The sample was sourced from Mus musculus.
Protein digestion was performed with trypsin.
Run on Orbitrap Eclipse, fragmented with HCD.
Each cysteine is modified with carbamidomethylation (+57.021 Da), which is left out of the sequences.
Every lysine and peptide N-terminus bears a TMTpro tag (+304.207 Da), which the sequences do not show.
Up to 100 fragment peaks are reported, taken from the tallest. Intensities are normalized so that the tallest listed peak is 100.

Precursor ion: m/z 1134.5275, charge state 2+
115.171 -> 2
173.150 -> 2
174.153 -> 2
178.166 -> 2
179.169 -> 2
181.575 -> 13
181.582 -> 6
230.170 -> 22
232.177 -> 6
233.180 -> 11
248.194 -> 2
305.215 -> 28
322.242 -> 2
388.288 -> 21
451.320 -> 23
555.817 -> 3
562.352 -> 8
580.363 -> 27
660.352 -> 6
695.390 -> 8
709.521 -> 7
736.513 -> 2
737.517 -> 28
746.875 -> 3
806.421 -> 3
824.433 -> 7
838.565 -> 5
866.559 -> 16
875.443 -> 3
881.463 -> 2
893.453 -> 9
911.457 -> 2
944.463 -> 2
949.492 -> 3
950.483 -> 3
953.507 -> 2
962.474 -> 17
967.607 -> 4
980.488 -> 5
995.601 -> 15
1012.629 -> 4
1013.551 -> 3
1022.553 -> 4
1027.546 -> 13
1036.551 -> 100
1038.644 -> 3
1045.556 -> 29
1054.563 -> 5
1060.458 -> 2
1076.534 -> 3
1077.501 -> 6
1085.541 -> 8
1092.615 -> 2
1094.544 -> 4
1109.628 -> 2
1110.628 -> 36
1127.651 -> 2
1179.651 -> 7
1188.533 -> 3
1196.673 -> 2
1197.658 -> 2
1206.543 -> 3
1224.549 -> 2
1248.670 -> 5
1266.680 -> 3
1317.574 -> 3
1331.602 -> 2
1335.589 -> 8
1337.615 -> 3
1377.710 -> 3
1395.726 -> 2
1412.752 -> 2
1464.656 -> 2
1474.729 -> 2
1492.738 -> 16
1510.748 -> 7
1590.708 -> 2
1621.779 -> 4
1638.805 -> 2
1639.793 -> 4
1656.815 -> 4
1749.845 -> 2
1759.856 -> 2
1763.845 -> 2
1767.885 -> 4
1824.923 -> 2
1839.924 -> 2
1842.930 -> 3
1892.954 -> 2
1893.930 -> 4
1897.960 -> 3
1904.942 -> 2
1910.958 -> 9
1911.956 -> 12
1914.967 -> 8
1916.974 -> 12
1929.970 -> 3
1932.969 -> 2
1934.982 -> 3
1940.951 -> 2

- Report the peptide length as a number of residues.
  10 residues.

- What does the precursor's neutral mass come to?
  2267.040 Da, the result of (m/z minus 1.00728) times 2.

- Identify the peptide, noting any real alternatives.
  {"KEEDS[Phospho]S[Phospho]EDEK": 0.99}

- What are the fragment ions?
  1110.628 -> b4; 737.517 -> b1; 305.215 -> intact tag; 580.363 -> y2; 451.320 -> y1; 866.559 -> b2; 995.601 -> b3; 893.453 -> y5-H3PO4; 1085.541 -> precursor-H3PO4++; 695.390 -> y3; 562.352 -> y2-H2O; 824.433 -> y4; 709.521 -> a1; 1179.651 -> b5-H3PO4; 838.565 -> a2; 967.607 -> a3; 806.421 -> y4-H2O; 1092.615 -> b4-H2O; 1060.458 -> y6-H3PO4; 1590.708 -> b8-H3PO4

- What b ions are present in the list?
  b1, b2, b3 and b4.

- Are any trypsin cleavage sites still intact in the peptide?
  The count is 1, after K1.